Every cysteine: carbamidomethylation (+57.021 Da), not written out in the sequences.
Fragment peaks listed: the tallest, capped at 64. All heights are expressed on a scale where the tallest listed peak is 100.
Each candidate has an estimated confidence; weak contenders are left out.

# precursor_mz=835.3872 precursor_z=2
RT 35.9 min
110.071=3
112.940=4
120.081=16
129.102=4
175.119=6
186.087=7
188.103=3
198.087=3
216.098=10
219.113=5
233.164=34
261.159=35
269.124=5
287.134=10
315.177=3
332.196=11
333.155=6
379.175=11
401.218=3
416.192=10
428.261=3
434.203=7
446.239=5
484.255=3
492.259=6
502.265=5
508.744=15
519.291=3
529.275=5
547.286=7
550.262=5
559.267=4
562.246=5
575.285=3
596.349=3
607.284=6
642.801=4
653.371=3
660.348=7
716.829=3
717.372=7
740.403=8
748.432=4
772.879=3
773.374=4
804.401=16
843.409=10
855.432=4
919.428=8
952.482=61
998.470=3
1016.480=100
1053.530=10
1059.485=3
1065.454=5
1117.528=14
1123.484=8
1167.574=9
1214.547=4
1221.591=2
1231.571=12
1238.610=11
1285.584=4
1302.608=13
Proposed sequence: IFANTP(ox)DSGCVLGM(ox)R (0.70)
Measured neutral mass: 1668.760 Da
Peak annotations:
175.12 y1 +R
379.18 y3 +GM(ox)
492.26 y4 +L
1123.48 y10
562.25 y10++
261.16 b2 +IF
332.20 b3 +A
446.24 b4 +N
547.29 b5 +T
315.18 y3-CH4SO
428.26 y4-CH4SO
1059.49 y10-CH4SO
529.28 b5-H2O
233.16 a2
519.29 a5
269.12 int ANT-H2O
287.13 int ANT
333.16 int FAN
434.20 int FANT
120.08 immonium F

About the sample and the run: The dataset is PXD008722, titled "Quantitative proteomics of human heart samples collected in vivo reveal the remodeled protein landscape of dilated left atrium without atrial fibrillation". The sample was sourced from Homo sapiens. Conditions of this sample: material: right atrium biopsy; clinical group: mitral valve regurgitation; fraction: 11. The enzyme used for digestion was trypsin. The instrument was Q Exactive, and the fragmentation method was HCD.